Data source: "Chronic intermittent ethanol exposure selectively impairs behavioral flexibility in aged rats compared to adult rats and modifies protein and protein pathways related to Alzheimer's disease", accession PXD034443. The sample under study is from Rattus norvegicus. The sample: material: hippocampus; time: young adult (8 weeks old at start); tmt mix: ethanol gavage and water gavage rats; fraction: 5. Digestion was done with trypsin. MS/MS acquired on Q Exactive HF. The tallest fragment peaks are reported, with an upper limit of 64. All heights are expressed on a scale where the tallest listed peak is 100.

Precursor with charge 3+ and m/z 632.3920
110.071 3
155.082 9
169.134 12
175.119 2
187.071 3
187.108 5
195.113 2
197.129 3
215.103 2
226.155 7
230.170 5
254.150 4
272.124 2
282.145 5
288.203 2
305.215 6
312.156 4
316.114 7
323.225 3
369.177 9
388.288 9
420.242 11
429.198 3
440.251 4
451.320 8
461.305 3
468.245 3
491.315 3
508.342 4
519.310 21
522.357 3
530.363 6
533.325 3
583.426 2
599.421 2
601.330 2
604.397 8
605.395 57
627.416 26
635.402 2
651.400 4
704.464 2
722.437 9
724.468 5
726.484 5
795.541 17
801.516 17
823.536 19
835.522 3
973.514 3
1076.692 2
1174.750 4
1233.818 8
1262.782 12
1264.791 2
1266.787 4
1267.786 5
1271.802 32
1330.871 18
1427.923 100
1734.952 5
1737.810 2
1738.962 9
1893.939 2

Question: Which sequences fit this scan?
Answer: DVGPVPPK(+304.21)PVPGK(+304.21)
Conf.: almost certain, 99%

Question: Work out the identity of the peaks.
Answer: 155.08 internal-GP, 169.13 internal-PV-CO, 187.11 a2, 195.11 internal-PP, 197.13 internal-PV, 215.10 b2, 254.15 internal-VGP, 272.12 b3, 305.22 intact tag, 369.18 b4, 440.25 a5, 451.32 y1, 468.25 b5, 491.32 y2-NH3, 508.34 y2, 530.36 internal-PK(+304.21), 605.40 y3, 627.42 internal-PPK(+304.21), 704.46 y4, 724.47 internal-PPK(+304.21)P, 726.48 internal-VPPK(+304.21), 801.52 y5, 823.54 internal-PVPPK(+304.21), 1233.82 y6, 1330.87 y7, 1427.92 y8